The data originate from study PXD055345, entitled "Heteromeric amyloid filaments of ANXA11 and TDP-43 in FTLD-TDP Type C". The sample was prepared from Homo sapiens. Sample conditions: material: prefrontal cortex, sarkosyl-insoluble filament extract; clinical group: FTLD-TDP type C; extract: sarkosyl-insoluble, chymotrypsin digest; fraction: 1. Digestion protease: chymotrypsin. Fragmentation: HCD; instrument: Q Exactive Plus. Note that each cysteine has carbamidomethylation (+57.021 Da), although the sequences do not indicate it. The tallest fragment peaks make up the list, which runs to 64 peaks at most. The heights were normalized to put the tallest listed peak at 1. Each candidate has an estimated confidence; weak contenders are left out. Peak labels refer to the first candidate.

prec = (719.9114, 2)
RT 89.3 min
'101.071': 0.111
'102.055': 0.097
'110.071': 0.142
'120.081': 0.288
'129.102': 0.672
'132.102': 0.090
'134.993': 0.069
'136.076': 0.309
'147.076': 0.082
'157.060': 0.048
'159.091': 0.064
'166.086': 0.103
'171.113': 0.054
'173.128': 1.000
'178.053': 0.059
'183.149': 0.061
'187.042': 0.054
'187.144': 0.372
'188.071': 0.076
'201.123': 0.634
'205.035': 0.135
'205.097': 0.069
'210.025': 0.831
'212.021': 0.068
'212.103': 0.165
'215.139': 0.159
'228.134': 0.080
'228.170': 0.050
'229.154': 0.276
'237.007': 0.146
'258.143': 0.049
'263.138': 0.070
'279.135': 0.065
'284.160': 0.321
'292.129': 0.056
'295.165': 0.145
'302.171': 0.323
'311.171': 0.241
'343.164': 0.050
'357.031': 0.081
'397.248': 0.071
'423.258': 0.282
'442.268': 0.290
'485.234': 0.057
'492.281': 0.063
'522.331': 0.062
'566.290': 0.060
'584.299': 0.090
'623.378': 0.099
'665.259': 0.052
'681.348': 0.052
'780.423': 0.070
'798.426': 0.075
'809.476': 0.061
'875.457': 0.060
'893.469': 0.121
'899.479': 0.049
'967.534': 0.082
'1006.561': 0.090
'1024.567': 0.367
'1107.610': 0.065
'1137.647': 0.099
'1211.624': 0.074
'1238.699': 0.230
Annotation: [(132.102, "y1"), (295.165, "y2"), (423.258, "y3"), (522.331, "y4"), (623.378, "y5"), (809.476, "y7"), (1024.567, "y10"), (1137.647, "y11"), (1238.699, "y12"), (201.123, "b2"), (302.171, "b3"), (1006.561, "y10-H2O"), (284.160, "b3-H2O"), (397.248, "b4-H2O"), (899.479, "b10-H2O"), (173.128, "a2"), (171.113, "int(LG)"), (187.144, "int(TL-CO)"), (215.139, "int(TL)"), (228.134, "int(LGG)"), (228.170, "int(VK)"), (492.281, "int(TVKY)"), (136.076, "imm Y")]
Possible identities:
  TVTLGGTSVTVKYL (0.99)
Molecular formula: C65H111N15O21 | Calculated mass: 1437.8079 Da | Precursor mass error: +0.2 ppm | Share of listed intensity explained: 48% | Cleavages seen: 9 of 13 | Taxon: Homo sapiens